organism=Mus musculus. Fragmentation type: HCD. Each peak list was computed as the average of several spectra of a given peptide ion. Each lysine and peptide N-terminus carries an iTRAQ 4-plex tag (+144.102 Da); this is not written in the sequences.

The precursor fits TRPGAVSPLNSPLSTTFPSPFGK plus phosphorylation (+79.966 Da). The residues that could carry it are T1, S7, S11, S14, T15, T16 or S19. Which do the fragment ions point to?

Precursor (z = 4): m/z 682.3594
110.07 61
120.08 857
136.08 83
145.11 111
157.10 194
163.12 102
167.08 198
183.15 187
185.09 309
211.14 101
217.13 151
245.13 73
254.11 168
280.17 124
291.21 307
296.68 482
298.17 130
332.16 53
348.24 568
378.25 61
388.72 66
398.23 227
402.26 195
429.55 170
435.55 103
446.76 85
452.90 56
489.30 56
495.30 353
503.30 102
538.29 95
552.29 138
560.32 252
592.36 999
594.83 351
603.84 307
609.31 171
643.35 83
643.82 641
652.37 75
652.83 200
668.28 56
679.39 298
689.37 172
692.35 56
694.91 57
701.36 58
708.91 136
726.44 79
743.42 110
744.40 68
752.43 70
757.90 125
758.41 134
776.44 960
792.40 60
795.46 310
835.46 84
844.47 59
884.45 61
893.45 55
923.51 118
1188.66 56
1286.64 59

The signal assigned to b9++ at 552.29 and b10++ at 609.31 is compatible with S7 and not with S11. On the basis of b2 at 402.26 and b6 at 726.44, the site that fits is S7, not T1. The modification must be on S7, not on S14, to fit b9++ at 552.29, b10++ at 609.31 and b11++ at 652.83. S7 bears the modification, and the peptide is TRPGAVS(+79.97)PLNSPLSTTFPSPFGK.

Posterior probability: 99%
Annotated peaks:
120.08: immonium F
145.11: whole tag
157.10: internal SP-CO
167.08: internal SP-H2O
183.15: internal PL-CO
185.09: internal SP
211.14: internal PL
217.13: internal FP-CO
245.13: internal FP
280.17: internal SPL-H2O
291.21: y1
296.68: y4++
298.17: internal SPL
332.16: internal FPS
348.24: y2
388.72: y6++
398.23: b7-H3PO4++
402.26: b2
446.76: b8-H3PO4++
495.30: y3
503.30: b9-H3PO4++
552.29: b9++
560.32: b10-H3PO4++
592.36: y4
603.84: b11-H3PO4++
609.31: b10++
643.82: b11-H2O++
652.37: b12-H3PO4++
652.83: b11++
679.39: y5
692.35: b12-H2O++
701.36: b12++
708.91: b13-H3PO4++
726.44: b6
757.90: b13++
758.41: b13++ isotope
776.44: y6
792.40: b14-H2O++
795.46: b7-H3PO4
923.51: y7
1286.64: b11-H2O